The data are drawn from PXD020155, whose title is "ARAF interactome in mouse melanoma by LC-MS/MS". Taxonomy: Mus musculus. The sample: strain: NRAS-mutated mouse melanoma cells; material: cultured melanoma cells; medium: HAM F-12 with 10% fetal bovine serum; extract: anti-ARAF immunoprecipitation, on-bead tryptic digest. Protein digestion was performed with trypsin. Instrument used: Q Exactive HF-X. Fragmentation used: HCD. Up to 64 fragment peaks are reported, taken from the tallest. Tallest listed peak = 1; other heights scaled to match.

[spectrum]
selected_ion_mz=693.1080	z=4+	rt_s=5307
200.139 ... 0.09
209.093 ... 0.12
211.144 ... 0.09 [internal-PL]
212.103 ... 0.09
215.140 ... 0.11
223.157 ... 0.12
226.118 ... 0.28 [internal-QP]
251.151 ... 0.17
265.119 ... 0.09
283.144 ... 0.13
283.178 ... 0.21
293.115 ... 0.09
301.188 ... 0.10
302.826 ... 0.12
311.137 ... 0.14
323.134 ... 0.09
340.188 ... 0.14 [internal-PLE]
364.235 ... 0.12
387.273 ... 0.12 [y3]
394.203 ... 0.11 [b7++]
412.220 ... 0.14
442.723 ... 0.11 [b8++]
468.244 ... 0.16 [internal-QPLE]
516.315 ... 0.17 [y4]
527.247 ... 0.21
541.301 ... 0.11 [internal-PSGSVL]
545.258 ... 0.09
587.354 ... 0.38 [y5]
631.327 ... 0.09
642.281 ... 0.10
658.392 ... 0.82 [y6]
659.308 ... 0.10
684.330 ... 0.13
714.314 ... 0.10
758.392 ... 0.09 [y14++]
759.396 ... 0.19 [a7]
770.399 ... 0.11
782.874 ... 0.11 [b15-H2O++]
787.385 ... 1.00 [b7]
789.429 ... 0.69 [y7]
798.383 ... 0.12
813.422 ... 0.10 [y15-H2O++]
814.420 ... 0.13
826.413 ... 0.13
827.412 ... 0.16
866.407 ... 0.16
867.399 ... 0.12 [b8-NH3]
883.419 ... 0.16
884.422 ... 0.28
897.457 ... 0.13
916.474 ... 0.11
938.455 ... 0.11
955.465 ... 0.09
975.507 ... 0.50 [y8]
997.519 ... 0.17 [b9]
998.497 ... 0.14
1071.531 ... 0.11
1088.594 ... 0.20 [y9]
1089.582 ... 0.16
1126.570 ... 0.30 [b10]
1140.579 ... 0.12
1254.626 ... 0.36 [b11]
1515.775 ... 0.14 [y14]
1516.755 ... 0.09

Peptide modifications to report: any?
No, there is none to report.

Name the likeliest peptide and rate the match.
{"TRWSGAQPLEQPSGSVLWMAAEVIR": "99%"}

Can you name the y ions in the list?
y3, y4, y5, y6, y7, y8, y9 and y14.

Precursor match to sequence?
m/z calculated: 693.1090. Resulting error: -1.4 ppm.